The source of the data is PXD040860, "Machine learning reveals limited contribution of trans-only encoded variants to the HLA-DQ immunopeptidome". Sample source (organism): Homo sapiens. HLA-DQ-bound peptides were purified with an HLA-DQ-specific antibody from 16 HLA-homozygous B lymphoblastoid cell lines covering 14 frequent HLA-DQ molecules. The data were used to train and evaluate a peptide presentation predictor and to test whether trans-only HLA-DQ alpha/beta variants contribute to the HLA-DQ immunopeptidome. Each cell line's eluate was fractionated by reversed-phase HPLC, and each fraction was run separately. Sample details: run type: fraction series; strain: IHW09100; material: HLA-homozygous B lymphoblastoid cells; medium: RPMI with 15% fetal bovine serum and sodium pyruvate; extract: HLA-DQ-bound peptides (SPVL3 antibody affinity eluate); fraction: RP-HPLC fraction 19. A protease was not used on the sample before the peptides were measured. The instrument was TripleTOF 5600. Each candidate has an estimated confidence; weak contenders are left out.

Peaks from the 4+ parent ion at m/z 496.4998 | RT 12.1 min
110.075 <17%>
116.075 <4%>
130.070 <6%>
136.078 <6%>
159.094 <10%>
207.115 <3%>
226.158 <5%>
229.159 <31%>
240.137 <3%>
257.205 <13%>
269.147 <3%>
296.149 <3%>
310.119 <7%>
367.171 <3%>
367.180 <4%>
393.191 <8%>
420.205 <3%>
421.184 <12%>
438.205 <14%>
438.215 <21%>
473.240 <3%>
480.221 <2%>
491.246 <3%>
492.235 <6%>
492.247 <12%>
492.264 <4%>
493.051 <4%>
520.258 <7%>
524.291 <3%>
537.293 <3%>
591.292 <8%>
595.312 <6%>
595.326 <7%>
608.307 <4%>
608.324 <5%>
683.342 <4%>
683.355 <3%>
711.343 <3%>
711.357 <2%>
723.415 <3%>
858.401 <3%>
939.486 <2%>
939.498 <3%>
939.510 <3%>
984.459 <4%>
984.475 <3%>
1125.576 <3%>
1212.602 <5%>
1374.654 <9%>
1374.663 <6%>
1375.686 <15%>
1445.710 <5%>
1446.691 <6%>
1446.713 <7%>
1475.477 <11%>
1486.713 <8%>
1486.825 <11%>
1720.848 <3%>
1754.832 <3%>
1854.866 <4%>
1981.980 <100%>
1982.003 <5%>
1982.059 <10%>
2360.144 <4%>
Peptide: KGDHVAYSWSEKAGTHPL (almost certain, 99%)
PTMs: none
Chemical formula: C89H131N25O27
Precursor error: +2.8 ppm
Bonds covered: 11 of 17
Taxon: Homo sapiens
Measured neutral mass: 1981.970 Da
Residues whose order the peaks leave open: G2-H4, S10-E11, G14-H16, P17-L18
Peaks accounted for:
ion	m/z
y2	229.159
y5	524.291
y6	595.326
y7	723.415
y9	939.486
y10	1125.576
y11	1212.602
y12	1375.686
y13	1446.691
y17	1854.866
b4	438.205
b5	537.293
b5^2	269.147
b6	608.307
b8	858.401
b16	1754.832
b4-H2O	420.205
b4-NH3	421.184
b5-NH3	520.258
b6-NH3	591.292
b6-NH3^2	296.149
p-NH3^4	492.247
GDH internal	310.119
AGTH internal	367.171
GTHP internal	393.191
Y immonium	136.078
W immonium	159.094